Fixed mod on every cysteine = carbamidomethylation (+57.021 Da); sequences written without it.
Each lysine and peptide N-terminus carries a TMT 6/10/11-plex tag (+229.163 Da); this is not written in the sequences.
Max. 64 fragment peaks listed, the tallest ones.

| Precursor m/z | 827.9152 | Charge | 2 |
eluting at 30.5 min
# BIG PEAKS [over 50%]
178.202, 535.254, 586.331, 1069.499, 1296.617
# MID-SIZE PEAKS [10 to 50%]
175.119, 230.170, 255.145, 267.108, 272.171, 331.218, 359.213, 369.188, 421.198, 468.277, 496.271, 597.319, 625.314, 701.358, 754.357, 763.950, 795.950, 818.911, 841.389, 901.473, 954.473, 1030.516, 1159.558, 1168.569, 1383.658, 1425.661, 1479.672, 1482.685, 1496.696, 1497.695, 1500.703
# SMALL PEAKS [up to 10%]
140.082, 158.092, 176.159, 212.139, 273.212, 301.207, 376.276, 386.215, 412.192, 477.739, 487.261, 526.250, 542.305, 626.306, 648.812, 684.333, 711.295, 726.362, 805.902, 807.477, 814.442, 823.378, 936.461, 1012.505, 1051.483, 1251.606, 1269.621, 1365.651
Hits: {"EHEESLDVTNPR": "99%"}
Elemental formula: C66[13C]4H112N19[15N]O26
Monoisotopic mass: 1653.8161 Da
Precursor mass error: -0.2 ppm
Matched intensity: 72%
Neutral mass: 1653.816 Da
Identified fragments: 158.092 (y(1)-NH3) | 175.119 (y(1)) | 230.170 (intact tag) | 255.145 (y(2)-NH3) | 267.108 (internal HE) | 272.171 (y(2)) | 331.218 (a(1)) | 359.213 (b(1)) | 369.188 (y(3)-NH3) | 386.215 (y(3)) | 468.277 (a(2)) | 477.739 (b(6)++) | 487.261 (y(4)) | 496.271 (b(2)) | 526.250 (b(7)-H2O++) | 535.254 (b(7)++) | 586.331 (y(5)) | 597.319 (a(3)) | 625.314 (b(3)) | 626.306 (b(9)-H2O++) | 648.812 (y(11)++) | 684.333 (y(6)-NH3) | 701.358 (y(6)) | 726.362 (a(4)) | 754.357 (b(4)) | 814.442 (y(7)) | 818.911 (p-H2O++) | 823.378 (b(5)-H2O) | 841.389 (b(5)) | 901.473 (y(8)) | 936.461 (b(6)-H2O) | 954.473 (b(6)) | 1012.505 (y(9)-H2O) | 1030.516 (y(9)) | 1051.483 (b(7)-H2O) | 1069.499 (b(7)) | 1159.558 (y(10)) | 1168.569 (b(8)) | 1251.606 (b(9)-H2O) | 1269.621 (b(9)) | 1296.617 (y(11)) | 1365.651 (b(10)-H2O) | 1383.658 (b(10))

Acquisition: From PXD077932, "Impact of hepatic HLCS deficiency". Organism of origin: Mus musculus. Conditions of this sample: run type: fraction series; material: liver; genotype: Hlcs floxed; time: 24 h fasted; tmt mix: eGFP-injected control and iCre-injected Hlcs liver knockout; fraction: 17. The sample was digested using trypsin. Data were collected with HCD fragmentation on Orbitrap Fusion Lumos.